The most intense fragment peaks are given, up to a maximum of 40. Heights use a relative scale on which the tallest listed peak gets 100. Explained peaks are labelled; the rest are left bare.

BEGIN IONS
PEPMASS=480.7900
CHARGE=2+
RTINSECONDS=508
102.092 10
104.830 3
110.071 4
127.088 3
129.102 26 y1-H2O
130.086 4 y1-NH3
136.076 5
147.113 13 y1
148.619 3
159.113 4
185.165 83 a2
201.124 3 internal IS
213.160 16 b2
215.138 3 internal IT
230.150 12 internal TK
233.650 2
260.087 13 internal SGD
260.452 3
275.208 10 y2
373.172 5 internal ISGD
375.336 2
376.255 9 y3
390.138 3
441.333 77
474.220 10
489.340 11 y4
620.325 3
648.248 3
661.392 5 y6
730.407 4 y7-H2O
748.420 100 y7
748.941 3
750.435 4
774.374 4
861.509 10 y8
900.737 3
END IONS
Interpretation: VISGDITKK
Confidence: 0.99
Modifications: none
Elemental formula: C42H77N11O14
Calculated monoisotopic mass: 959.5651 Da
Precursor error: +0.3 ppm
Species: Clostridioides difficile
Measured neutral mass: 959.565 Da
Order not fixed by the main ion series: G4-D5

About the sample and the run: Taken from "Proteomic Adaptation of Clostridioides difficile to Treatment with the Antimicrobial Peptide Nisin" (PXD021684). Origin (species): Clostridioides difficile 630. Sample conditions: strain: 630Δerm; genotype: wild type; material: cells; medium: brain heart infusion; treatment: none (control, before nisin); time: 0 min; extract: membrane fraction; method: Q Exactive, top10 DDA. Digestion protease: trypsin. Fragmentation | HCD.